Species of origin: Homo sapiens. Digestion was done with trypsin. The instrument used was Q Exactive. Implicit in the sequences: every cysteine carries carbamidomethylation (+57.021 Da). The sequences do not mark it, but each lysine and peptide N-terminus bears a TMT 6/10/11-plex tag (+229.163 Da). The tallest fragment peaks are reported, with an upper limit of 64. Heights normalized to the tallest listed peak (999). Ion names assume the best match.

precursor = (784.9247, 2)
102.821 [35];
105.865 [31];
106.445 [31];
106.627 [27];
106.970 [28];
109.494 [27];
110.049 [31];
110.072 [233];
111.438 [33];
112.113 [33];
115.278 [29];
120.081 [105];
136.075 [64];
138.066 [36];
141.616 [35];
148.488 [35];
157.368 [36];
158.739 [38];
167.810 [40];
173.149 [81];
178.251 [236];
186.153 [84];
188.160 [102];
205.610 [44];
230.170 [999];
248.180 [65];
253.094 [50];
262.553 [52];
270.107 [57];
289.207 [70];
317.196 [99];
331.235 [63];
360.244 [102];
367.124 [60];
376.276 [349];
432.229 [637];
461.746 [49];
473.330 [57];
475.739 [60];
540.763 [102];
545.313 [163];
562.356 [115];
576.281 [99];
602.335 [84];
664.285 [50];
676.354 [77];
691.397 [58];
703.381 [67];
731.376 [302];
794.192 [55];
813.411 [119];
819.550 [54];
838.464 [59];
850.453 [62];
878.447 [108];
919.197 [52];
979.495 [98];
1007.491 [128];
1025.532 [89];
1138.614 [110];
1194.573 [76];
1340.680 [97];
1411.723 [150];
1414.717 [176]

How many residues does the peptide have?
Peptide length = 9 residues.

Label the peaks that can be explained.
376.28: y1; 562.36: y2; 691.40: y3; 838.46: y4; 432.23: b2; 545.31: b3; 602.34: b4; 731.38: b5; 878.45: b6; 1007.49: b7; 289.21: a1; 703.38: a5; 850.45: a6; 979.50: a7; 120.08: F immonium; 230.17: whole tag

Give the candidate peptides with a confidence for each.
SDIGEFEWK (0.99)

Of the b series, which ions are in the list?
b2, b3, b4, b5, b6 and b7.